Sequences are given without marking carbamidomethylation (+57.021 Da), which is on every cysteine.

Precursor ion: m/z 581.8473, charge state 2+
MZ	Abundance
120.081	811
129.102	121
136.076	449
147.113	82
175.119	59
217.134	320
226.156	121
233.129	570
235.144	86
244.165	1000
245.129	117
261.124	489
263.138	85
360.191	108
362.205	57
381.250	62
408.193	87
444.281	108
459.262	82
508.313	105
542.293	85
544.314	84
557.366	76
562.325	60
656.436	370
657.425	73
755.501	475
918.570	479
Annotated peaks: y1 +K (147.113); y2 +P (244.165); y4 +SL (444.281); y5 +L (557.366); y6 +V (656.436); y7 +V (755.501); y8 +Y (918.570); y9^2 +P (508.313); b2 +FP (245.129); b3 +Y (408.193); y1-18 (129.102); y2-18 (226.156); a2 (217.134); internal-PY-28 (233.129); internal-YV-28 (235.144); internal-PY (261.124); internal-YV (263.138); internal-PYV (360.191); internal-YVV (362.205); internal-PYVV (459.262); imm(F) (120.081); imm(Y) (136.076)
What it could be:
1. FPYVVLSLPK, 0.99
PTMs: none
Chemical formula: C59H91N11O13
Monoisotopic mass: 1161.6798 Da
Precursor error: +0.2 ppm
Matched intensity: 94%
From protein: Cell wall hydroxyproline-rich glycoprotein (A0A3Q7J2M6)
Measured neutral mass: 1161.680 Da
Residues whose order the peaks leave open: S7-L8

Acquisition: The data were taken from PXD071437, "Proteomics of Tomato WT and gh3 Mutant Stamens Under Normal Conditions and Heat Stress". Sample: Solanum lycopersicum. The sample: strain: Micro-Tom; material: stamens from 10 mm floral buds. Proteolysis was carried out with trypsin. Run on Q Exactive.